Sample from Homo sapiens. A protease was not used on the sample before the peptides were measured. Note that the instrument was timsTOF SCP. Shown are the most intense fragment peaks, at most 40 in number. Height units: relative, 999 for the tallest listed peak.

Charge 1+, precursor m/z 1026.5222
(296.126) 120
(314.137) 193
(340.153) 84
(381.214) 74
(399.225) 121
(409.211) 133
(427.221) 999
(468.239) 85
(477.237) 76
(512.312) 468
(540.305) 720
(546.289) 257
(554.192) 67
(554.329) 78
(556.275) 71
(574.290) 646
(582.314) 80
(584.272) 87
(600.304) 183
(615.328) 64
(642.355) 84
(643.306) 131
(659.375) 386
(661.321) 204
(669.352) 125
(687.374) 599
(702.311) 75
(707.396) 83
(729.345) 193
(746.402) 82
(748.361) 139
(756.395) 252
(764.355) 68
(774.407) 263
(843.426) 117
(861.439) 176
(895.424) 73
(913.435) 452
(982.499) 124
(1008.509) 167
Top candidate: IPSELFSSF
Conf.: 99%
Modifications: none
Molecular formula: C49H71N9O15
Monoisotopic mass: 1025.5070 Da
Precursor mass error: +7.8 ppm
Source protein: Exportin-4 (XPO4, Q9C0E2)
Residues: 363-371
Taxon: Homo sapiens
Order not fixed by the main ion series: P2-S3
Interpreted peaks: 427.221 (b4), 540.305 (b5), 574.290 (int PSELF), 687.374 (b6), 512.312 (a5), 913.435 (y8), 659.375 (a6), 774.407 (b7), 756.395 (b7-H2O), 661.321 (int PSELFS), 314.137 (int PSE), 729.345 (y6), 600.304 (y5), 861.439 (b8), 1008.509 (precursor-H2O), 409.211 (b4-H2O), 399.225 (a4), 296.126 (int PSE-H2O), 843.426 (b8-H2O), 340.153 (y3), 746.402 (a7), 477.237 (int SELF), 895.424 (y8-H2O)